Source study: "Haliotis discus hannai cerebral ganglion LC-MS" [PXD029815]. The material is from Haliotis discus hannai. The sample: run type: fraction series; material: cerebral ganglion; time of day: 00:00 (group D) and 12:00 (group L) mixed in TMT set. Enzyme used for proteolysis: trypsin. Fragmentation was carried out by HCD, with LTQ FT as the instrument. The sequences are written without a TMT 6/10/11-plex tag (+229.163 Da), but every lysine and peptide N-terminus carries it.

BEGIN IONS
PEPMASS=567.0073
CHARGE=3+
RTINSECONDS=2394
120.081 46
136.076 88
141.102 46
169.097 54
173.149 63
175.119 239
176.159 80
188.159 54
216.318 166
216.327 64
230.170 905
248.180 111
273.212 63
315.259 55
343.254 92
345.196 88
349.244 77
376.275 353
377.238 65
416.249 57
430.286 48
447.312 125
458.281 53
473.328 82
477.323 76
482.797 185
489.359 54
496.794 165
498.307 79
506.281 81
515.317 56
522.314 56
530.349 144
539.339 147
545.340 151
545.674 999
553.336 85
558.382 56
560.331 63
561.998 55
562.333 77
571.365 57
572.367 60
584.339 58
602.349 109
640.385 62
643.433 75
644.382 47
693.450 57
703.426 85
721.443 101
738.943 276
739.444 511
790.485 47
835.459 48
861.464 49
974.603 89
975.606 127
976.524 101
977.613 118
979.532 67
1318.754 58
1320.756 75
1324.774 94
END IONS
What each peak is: 545.674 (precursor-CH4SO(3+)) | 230.170 (tag ion) | 376.275 (y1) | 496.794 (b4(2+)) | 530.349 (y3-CH4SO) | 447.312 (y2) | 553.336 (b5(2+)) | 506.281 (b2) | 349.244 (a1) | 643.433 (y4-CH4SO) | 377.238 (b1) | 430.286 (y2-NH3) | 120.081 (imm(F))
Matches: {"FEKELM(ox)AK": 0.90}
PTMs: oxidation on M6
Chemical formula: C69[13C]12H134N13[15N]3O20S
Cleavages seen: 6 of 7
Protein: Paramyosin (A0A286QYA2)
Neutral mass: 1698.000 Da